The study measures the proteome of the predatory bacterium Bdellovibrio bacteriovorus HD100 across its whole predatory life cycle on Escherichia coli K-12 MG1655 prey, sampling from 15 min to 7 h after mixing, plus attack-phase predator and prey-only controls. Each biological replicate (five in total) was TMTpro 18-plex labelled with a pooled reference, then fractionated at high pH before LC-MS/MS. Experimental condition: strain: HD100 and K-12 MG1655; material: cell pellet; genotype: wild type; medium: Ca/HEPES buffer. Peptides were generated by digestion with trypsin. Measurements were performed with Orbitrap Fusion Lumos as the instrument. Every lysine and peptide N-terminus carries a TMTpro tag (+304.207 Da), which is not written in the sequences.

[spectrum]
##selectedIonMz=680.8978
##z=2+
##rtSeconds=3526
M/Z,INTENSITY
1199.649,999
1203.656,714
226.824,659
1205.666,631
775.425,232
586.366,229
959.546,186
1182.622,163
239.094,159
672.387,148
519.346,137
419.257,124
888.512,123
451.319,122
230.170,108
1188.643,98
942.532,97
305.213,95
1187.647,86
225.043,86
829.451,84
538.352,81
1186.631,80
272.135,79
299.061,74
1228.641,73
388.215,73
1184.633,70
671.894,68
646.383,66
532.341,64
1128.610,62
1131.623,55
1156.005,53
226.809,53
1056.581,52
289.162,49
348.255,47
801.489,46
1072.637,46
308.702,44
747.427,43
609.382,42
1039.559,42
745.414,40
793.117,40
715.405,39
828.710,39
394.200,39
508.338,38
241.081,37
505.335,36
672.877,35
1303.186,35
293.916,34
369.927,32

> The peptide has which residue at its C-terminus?
Arginine (R)

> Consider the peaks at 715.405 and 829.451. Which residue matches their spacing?
Between the peaks lies a gap of 114.046, matching asparagine (N), for which the residue mass is 114.043.

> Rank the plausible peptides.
{"NLNELAINR": "99%"}

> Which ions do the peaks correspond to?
{"289.162": "y2", "586.366": "y5", "715.405": "y6", "829.451": "y7", "942.532": "y8", "419.257": "b1", "532.341": "b2", "646.383": "b3", "775.425": "b4", "888.512": "b5", "959.546": "b6", "1072.637": "b7", "272.135": "y2-NH3", "747.427": "a4", "671.894": "precursor-H2O²⁺", "672.387": "precursor-NH3²⁺", "305.213": "tag ion"}

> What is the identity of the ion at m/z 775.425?
Assignment for m/z 775.425: b4, i.e. the first 4 residues (NLNE), charge 1+.

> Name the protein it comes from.
Predicted phosphohydrolase (Bd3662, Q6MH91), residues 7 to 15.